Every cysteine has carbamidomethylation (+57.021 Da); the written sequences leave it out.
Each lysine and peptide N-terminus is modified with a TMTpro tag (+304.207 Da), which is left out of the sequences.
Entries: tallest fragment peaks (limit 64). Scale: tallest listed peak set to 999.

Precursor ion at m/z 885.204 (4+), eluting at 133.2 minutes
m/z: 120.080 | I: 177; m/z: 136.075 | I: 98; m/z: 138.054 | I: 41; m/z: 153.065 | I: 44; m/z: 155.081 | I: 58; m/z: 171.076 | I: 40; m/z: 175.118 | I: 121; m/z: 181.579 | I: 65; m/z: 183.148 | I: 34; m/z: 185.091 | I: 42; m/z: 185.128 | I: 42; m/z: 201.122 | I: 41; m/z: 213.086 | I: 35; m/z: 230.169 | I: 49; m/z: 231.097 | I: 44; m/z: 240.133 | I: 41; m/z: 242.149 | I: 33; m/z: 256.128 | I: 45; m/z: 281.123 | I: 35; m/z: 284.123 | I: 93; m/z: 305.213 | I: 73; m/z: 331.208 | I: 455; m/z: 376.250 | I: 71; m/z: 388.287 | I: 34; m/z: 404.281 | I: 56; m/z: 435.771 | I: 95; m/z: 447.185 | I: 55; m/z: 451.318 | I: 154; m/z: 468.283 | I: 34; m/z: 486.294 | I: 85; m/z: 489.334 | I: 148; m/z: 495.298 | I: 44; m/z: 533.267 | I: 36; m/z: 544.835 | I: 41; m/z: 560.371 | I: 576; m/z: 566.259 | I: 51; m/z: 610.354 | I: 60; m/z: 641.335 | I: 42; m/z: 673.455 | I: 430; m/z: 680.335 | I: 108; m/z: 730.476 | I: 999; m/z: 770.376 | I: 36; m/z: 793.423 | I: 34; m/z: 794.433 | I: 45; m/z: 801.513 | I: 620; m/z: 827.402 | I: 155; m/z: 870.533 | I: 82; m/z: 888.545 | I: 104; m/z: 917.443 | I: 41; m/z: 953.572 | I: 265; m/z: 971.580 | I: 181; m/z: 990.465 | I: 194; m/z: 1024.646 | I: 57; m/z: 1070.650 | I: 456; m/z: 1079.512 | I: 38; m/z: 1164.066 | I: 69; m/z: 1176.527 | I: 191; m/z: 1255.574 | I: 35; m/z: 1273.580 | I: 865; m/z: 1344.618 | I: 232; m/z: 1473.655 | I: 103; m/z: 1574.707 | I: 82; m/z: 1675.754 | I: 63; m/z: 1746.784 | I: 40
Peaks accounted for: y1 +R = 175.118, y3 +GV = 331.208, y5 +SD = 533.267, y6 +F = 680.335, y7 +F = 827.402, y8 +Y = 990.465, y10 +GE = 1176.527, y11 +P = 1273.580, y12 +A = 1344.618, y13 +E = 1473.655, y14 +T = 1574.707, y15 +T = 1675.754, y16 +A = 1746.784, b1 +A = 376.250, b2 +L = 489.334, b3 +A = 560.371, b4 +L = 673.455, b5 +G = 730.476, b6 +A = 801.513, b7 +S = 888.545, y11-H2O = 1255.574, b7-H2O = 870.533, b8-H2O = 971.580, b9-H2O = 1070.650, int(PG) = 155.081, int(LA) = 185.128, int(TV) = 201.122, int(TE-H2O) = 213.086, int(TE) = 231.097, int(ALG) = 242.149, int(PGE) = 284.123, int(PGEY) = 447.185, immonium F = 120.080, immonium Y = 136.075, tag ion = 305.213
Top candidate: ALALGASTVMMGSLLAATTEAPGEYFFSDGVR (confidence 0.99)
Theoretical neutral mass: 3536.7856 Da
Matched intensity: 81%
Bond coverage: 20 of 31
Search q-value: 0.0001
Protein match: Inosine-5'-monophosphate dehydrogenase 1 (Impdh1, P50096)
Residues: 376-407
Species: Mus musculus
Stretches of unproven order: T8-A16, G23-E24, S28-D29, G30-V31

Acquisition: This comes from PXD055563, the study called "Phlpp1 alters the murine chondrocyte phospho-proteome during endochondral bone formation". The analysed material came from Mus musculus. Experimental condition: material: chondrocytes; extract: total protein (unenriched); fraction: 11. Digestion was done with trypsin. What were the spectra measured on? Orbitrap Fusion Lumos.